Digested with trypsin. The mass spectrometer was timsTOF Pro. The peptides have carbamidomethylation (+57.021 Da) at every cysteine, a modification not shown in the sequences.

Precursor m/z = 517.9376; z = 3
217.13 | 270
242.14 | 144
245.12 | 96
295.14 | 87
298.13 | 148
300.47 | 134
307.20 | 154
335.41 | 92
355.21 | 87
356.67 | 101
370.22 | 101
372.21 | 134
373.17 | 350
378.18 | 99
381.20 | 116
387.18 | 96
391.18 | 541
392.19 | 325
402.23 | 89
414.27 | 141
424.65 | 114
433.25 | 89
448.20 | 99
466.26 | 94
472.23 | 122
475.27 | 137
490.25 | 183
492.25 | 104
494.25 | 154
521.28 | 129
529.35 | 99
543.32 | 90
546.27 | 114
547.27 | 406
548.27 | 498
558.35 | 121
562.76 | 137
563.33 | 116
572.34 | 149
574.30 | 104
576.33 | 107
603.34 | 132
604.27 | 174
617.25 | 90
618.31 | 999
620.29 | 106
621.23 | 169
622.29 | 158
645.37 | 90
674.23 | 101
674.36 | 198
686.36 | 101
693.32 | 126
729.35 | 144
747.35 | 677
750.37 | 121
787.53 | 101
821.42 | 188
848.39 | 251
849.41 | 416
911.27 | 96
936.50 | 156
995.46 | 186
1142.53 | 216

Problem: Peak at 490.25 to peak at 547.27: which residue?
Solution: Difference 57.02, in line with glycine (G) (residue mass 57.02).

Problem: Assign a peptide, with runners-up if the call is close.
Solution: {"IAKPFFTEAGVEDK": "99%"}

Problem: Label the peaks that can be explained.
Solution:
y3: 391.18
y4: 490.25
y5: 547.27
y6: 618.31
y7: 747.35
y8: 848.39
y9: 995.46
y10: 1142.53
y11++: 620.29
y3-H2O: 373.17
y4-H2O: 472.23
y7-H2O: 729.35
y10-H2O++: 562.76
int(PFF): 392.19
int(PFFTE): 622.29
int(PFFTEA): 693.32

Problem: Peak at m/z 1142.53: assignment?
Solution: That's y10 at m/z 1142.53, in other words the last 10 residues (FFTEAGVEDK), charge 1+.

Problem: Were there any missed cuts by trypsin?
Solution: It has none.